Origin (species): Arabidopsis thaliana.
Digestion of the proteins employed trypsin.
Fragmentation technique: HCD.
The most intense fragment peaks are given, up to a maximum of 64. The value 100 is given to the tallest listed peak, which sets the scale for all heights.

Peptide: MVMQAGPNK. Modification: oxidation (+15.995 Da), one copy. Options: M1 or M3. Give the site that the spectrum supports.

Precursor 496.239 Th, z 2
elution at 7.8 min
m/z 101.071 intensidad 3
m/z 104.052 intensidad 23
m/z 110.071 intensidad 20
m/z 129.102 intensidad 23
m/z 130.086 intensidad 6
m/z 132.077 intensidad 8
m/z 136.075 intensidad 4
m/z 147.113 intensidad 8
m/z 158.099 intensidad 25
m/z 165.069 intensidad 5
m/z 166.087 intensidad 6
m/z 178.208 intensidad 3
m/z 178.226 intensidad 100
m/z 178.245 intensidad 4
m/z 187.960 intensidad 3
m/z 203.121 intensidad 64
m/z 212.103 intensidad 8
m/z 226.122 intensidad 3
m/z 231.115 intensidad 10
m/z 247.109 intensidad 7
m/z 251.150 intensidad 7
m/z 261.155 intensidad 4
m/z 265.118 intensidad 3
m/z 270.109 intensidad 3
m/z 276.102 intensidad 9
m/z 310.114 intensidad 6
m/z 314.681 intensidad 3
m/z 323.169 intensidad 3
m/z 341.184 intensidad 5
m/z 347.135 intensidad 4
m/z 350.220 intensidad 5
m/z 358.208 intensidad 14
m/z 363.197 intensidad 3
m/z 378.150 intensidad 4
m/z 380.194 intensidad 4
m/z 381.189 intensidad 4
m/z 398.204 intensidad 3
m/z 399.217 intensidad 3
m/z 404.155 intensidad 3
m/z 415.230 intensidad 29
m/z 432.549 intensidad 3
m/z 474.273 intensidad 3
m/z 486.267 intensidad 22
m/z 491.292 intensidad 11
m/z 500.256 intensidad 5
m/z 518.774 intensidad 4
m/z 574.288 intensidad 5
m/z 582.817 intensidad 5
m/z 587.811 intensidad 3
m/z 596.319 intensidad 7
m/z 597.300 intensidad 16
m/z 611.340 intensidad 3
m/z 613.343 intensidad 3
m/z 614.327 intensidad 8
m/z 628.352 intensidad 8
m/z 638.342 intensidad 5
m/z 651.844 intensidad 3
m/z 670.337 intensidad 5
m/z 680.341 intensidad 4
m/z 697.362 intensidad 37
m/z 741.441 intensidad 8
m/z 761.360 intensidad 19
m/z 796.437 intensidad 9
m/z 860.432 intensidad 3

The modification lies on M3, hence MVM[Oxidation]QAGPNK. The ions b2 at 231.115, y7++ at 381.189 and y7 at 761.360 fit M3 and not M1.

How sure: 99%
Annotated peaks:
101.071	Q immonium
104.052	M immonium
129.102	y1-H2O
130.086	y1-NH3
147.113	y1
203.121	a2
231.115	b2
261.155	y2
341.184	y3-NH3
347.135	internal-M[Oxidation]QA
358.208	y3
378.150	b3
381.189	y7++
398.204	y4-NH3
415.230	y4
486.267	y5
597.300	y6-NH3
614.327	y6
697.362	y7-CH4SO
761.360	y7
860.432	y8